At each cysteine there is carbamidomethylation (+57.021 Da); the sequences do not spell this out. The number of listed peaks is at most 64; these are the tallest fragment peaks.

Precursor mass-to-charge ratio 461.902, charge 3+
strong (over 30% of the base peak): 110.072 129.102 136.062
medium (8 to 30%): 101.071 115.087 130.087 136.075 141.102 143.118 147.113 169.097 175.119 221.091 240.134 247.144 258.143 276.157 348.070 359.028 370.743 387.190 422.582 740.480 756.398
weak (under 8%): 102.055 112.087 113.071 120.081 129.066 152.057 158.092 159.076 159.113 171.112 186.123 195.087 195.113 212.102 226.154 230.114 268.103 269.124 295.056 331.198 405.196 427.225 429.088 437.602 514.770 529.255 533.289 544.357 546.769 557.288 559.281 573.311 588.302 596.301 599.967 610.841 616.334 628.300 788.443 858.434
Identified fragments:
- 147.113: y1 +K
- 276.157: y2 +E
- 405.196: y3 +E
- 533.289: y4 +K
- 546.769: y9++
- 628.300: y10++ +Y
- 129.102: y1-H2O
- 130.087: y1-NH3
- 258.143: y2-H2O
- 387.190: y3-H2O
- 514.770: y9-CH4SO++
- 596.301: y10-CH4SO++
- 559.281: b5-NH3
- 101.071: Imm-Q
- 102.055: Imm-E
- 136.075: Imm-Y
Plausible peptides:
1) KYGLNQM[Oxidation]KEEK 0.99
Mods: oxidation on M7
Theoretical neutral mass: 1382.6864 Da
Protein match: Plasma membrane ATPase (pma-1, P07038)
Position in protein: 99-109
Species: Neurospora crassa
Residues the ladder does not order: G3-M7

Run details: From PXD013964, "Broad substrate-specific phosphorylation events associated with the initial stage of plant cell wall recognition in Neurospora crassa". Sample origin: Neurospora crassa. Recorded for this sample: strain: FGSC 2489; genotype: wild type; medium: Vogel's salts, pre-grown on 2% sucrose; treatment: glucomannodextrins; dose: 2 mM; time: 2 minute. Digest: trypsin. Measurements were performed with Q Exactive as the instrument.